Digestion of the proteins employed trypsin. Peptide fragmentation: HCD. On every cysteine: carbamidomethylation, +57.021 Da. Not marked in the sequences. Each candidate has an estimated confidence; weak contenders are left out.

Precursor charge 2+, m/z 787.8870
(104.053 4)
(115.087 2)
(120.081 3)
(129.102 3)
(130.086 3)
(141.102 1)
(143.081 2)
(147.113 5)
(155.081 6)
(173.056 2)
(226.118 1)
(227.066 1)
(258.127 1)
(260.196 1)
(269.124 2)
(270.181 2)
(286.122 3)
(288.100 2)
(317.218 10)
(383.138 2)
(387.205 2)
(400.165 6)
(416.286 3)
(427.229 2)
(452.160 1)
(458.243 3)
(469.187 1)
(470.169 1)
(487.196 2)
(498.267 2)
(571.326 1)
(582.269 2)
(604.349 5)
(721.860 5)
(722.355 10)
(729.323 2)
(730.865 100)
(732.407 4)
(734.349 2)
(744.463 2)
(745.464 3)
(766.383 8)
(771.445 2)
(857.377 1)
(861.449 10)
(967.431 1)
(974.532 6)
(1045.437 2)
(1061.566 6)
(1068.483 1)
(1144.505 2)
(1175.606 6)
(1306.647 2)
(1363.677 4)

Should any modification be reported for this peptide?
Yes, list carbamylation on the N-terminus.

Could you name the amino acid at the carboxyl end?
Lysine, symbol K.

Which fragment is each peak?
147.11 [y1 +K], 260.20 [y2 +L], 317.22 [y3 +G], 416.29 [y4 +V], 604.35 [y6 +GM], 732.41 [y7 +Q], 861.45 [y8 +E], 974.53 [y9 +L], 1061.57 [y10 +S], 1175.61 [y11 +N], 1306.65 [y12 +M], 1363.68 [y13 +G], 730.87 [y14²⁺ +P], 269.12 [b3 +(carb)-APG], 400.17 [b4 +M], 129.10 [y1-H2O], 130.09 [y1-NH3], 721.86 [y14-H2O²⁺], 722.36 [y14-NH3²⁺], 155.08 [internal-PG], 270.18 [internal-VGL], 286.12 [internal-PGM], 487.20 [internal-PGMNS], 104.05 [imm M]

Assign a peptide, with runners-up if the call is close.
(carb)-APGMNSLEQGMVGLK 0.99